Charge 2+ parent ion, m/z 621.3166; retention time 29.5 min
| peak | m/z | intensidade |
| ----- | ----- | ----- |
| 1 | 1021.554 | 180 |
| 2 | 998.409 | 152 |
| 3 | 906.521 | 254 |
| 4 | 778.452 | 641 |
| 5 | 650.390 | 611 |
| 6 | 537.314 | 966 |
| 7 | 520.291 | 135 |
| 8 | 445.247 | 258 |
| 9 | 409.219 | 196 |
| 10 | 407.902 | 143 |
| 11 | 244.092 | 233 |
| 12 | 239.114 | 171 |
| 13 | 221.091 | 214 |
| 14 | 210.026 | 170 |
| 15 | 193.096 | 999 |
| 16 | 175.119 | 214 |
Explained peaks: 537.31 is y4, 650.39 is y5 +L, 778.45 is y6 +Q, 906.52 is y7 +Q, 1021.55 is y8 +D, 221.09 is b2 +GY, 520.29 is y4-NH3, 445.25 is y7-NH3 2+, 193.10 is a2, 244.09 is int(DQ)
Possible peptides:
1. GYDQQLAYRK (99%)
Modifications: none
Chemical formula: C55H84N16O17
Monoisotopic mass: 1240.6200 Da
Error: -1.1 ppm
Bonds covered: 5 of 9
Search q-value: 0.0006
Taxon: Salmo salar

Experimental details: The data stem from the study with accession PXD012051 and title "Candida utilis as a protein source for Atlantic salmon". Organism of origin: Salmo salar. Sample details: material: blood plasma. Digested with trypsin. Spectra from Q Exactive.